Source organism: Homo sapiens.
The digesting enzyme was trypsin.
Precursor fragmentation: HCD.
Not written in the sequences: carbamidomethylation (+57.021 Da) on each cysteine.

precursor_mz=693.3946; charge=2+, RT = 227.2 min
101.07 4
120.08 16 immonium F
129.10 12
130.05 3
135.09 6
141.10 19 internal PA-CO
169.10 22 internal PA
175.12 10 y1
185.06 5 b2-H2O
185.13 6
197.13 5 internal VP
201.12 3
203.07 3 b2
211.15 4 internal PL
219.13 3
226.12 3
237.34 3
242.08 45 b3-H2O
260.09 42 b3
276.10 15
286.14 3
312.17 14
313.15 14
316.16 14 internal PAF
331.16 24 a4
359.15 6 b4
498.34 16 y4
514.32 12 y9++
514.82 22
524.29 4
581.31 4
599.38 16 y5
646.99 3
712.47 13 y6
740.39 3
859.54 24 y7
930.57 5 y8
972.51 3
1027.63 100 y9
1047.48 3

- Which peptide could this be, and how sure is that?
  N[+0.9840]SGVPAFLTPLLR
Confidence: very strong
Alternative assignments: nothing close

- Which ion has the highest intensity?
  Ion: y9. m/z: 1027.63. Corresponds to the last 9 residues (PAFLTPLLR), charge 1+.

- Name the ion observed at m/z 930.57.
  At m/z 930.57: y8, corresponding to the last 8 residues (AFLTPLLR), charge 1+.